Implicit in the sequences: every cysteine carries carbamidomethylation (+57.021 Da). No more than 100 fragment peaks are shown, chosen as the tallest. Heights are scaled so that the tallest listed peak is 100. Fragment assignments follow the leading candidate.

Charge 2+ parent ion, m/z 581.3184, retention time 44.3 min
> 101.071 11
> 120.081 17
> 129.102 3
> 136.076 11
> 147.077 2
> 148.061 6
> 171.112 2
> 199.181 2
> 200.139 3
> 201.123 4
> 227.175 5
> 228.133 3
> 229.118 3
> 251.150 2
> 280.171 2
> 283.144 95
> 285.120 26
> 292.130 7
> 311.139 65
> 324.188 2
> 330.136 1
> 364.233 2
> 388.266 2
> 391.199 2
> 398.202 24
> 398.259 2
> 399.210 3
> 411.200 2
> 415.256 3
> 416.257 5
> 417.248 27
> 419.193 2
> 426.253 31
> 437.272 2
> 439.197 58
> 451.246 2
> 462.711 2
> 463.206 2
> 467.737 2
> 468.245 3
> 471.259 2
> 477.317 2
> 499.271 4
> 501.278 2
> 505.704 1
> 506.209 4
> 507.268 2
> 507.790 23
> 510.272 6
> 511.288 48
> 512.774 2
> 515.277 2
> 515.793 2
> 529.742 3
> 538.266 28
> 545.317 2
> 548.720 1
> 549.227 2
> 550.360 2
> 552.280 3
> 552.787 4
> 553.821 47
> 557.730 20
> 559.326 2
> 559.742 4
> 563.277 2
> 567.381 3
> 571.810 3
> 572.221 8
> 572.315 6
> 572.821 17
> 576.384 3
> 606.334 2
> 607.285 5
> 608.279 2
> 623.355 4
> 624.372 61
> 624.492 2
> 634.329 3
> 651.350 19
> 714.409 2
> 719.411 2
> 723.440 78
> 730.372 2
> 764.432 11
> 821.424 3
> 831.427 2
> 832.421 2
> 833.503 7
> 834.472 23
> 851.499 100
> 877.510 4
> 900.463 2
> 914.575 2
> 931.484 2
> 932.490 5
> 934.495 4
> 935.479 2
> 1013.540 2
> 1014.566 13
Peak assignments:
y1+: 148.061
y2+: 285.120
y3+: 398.202
y4+: 511.288
y5+: 624.372
y6+: 723.440
y7+: 851.499
y7++: 426.253
b2+: 311.139
b3+: 439.197
b4+: 538.266
b5+: 651.350
b6+: 764.432
b7+: 877.510
b8++: 507.790
y7-NH3+: 834.472
y7-H2O++: 417.248
b5-NH3+: 634.329
a2+: 283.144
a3+: 411.200
a4+: 510.272
a5+: 623.355
precursor-H2O++: 572.315
internal-LL-CO: 199.181
internal-QV-CO: 200.139
internal-LL: 227.175
internal-QV: 228.133
internal-IH: 251.150
internal-YQ: 292.130
internal-LIH: 364.233
internal-YQV: 391.199
internal-LLIH: 477.317
imm. Q: 101.071
imm. F: 120.081
imm. Y: 136.076
Best candidate: FYQVLLIHE - 0.99
Elemental formula: C57H84N12O14; Theoretical neutral mass: 1160.6230 Da; Error: -0.6 ppm; Precursor neutral mass: 1160.622 Da; Order not shown by the fragments: F1-Y2

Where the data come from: Experimental condition: run type: standard. For these spectra the fragmentation method was HCD. The sample consists of synthetic peptides.